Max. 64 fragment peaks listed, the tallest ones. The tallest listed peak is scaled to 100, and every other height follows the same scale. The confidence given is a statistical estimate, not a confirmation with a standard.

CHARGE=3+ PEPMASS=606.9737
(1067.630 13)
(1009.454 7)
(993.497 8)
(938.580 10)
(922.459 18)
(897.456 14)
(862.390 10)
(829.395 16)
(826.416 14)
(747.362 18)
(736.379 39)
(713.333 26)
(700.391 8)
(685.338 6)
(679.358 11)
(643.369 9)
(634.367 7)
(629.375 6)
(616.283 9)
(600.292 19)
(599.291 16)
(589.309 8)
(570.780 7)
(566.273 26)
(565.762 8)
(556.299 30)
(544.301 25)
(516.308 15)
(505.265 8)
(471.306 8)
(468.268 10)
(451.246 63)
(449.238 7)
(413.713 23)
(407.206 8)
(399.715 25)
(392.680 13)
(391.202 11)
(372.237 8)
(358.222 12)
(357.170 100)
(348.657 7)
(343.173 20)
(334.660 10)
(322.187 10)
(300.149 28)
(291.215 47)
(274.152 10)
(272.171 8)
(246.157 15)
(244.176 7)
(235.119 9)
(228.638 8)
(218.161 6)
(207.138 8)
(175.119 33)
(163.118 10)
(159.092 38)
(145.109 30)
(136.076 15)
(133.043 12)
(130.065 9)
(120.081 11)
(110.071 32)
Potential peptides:
* [+144.1021]-TTHDNLAWGLN[+0.9840]C[+57.0215]K[+144.1021] | 99%
Molecular formula: C73[13C]6H123N21[15N]2O24S
Calculated monoisotopic mass: 1817.8974 Da
Cleavages seen: 10 of 12
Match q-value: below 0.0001
Protein: Tektin-like protein 1 (Tektl1, Q9D4K7)
Residues: 438-450
Residues whose order the peaks leave open: T2-D4
Peak assignments:
(1067.630 13) = none
(1009.454 7) = none
(993.497 8) = y7
(938.580 10) = none
(922.459 18) = y6
(897.456 14) = b7
(862.390 10) = none
(829.395 16) = none
(826.416 14) = b6
(747.362 18) = none
(736.379 39) = y5
(713.333 26) = b5
(700.391 8) = none
(685.338 6) = a5
(679.358 11) = y4
(643.369 9) = none
(634.367 7) = none
(629.375 6) = none
(616.283 9) = none
(600.292 19) = none
(599.291 16) = b4
(589.309 8) = none
(570.780 7) = b9++
(566.273 26) = y3
(565.762 8) = none
(556.299 30) = none
(544.301 25) = none
(516.308 15) = none
(505.265 8) = none
(471.306 8) = none
(468.268 10) = none
(451.246 63) = y2
(449.238 7) = none
(413.713 23) = b6++
(407.206 8) = none
(399.715 25) = none
(392.680 13) = none
(391.202 11) = none
(372.237 8) = none
(358.222 12) = none
(357.170 100) = b5++
(348.657 7) = b5-NH3++
(343.173 20) = none
(334.660 10) = none
(322.187 10) = none
(300.149 28) = b4++
(291.215 47) = y1
(274.152 10) = none
(272.171 8) = none
(246.157 15) = b1
(244.176 7) = none
(235.119 9) = none
(228.638 8) = none
(218.161 6) = a1
(207.138 8) = none
(175.119 33) = none
(163.118 10) = none
(159.092 38) = imm(W)
(145.109 30) = whole tag
(136.076 15) = none
(133.043 12) = imm(C(cam))
(130.065 9) = none
(120.081 11) = none
(110.071 32) = imm(H)

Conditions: The biological material was derived from Mus musculus. The sample: material: sperm; itraq mix: Cmtm4 knockout and wild type. Proteolysis was carried out with trypsin. What were the spectra measured on? Q Exactive.